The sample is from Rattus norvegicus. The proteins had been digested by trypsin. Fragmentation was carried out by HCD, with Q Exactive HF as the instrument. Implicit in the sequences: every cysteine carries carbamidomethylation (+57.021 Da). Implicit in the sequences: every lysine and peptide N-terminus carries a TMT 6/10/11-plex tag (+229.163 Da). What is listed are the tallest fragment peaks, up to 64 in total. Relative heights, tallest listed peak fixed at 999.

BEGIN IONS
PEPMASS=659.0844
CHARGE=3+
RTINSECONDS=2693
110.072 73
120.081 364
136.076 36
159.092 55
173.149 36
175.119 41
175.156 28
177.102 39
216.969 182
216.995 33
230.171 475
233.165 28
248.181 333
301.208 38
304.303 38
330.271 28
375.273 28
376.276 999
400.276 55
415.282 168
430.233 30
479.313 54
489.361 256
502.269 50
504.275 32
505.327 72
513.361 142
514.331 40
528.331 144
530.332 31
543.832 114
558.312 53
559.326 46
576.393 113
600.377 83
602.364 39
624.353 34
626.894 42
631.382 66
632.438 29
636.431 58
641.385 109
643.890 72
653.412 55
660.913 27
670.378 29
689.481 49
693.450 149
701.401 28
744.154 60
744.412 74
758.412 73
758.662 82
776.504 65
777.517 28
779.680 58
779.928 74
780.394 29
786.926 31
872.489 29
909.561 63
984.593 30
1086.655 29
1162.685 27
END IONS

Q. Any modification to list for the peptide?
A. Modifications to report: none.

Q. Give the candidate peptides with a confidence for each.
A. KELQELSLSIK (very strong, 99%)

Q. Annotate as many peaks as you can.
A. 230.17: whole tag | 376.28: y1 | 415.28: b3 2+ | 479.31: b4 2+ | 489.36: y2 | 543.83: b5 2+ | 576.39: y3 | 600.38: b6 2+ | 643.89: b7 2+ | 653.41: precursor-NH3 3+ | 689.48: y4 | 776.50: y5 | 1086.66: b5

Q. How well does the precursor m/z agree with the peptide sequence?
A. By calculation the m/z is 659.0851, which means an error of -1.0 ppm.

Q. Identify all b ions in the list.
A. b3, b4, b5, b6 and b7.

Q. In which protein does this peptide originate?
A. E3 UFM1-protein ligase 1 (Ufl1, B2GV24), residues 769 to 779; number of other genes with the same peptide: 1.

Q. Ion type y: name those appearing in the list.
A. y1, y2, y3, y4 and y5.